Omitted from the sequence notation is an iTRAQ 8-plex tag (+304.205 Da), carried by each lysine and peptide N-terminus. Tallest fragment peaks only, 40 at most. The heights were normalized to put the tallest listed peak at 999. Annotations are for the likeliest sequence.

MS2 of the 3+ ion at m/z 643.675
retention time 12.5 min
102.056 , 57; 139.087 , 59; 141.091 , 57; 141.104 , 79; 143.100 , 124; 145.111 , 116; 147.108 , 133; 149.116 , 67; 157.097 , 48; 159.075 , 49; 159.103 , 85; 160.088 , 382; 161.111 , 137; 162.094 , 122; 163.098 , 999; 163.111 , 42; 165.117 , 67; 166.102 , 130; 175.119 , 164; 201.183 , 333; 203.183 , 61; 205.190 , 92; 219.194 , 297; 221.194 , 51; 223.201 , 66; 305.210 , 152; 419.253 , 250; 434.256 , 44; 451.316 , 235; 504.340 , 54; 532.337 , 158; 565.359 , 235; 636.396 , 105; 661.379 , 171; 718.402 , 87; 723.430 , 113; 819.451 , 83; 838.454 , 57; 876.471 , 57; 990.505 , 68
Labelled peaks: {"Imm-E": 102.056, "tag ion": 305.210, "b1": 419.253, "y1": 451.316, "a2": 504.340, "b2": 532.337, "y2": 565.359, "y3": 636.396, "b3": 661.379, "b4": 718.402, "y4": 723.430, "b5": 819.451, "y5": 838.454, "b6": 876.471, "b7": 990.505}
Proposed peptide: NLEGTGNTDSANK
Posterior probability: 99%
Formula: C65[13C]14H133N23[15N]2O30 | Explained intensity: 33% | Backbone bonds with an ion: 12 of 12 | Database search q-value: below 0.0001 | Protein: Ran-specific GTPase-activating protein (A0A3Q1F9X8) | Location: 164-176 | Taxon: Acanthochromis polyacanthus | Measured neutral mass: 1928.003 Da | Residues the ladder does not order: none

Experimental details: Species sampled: Acanthochromis polyacanthus. Digest: trypsin. What were the spectra measured on? Q Exactive HF.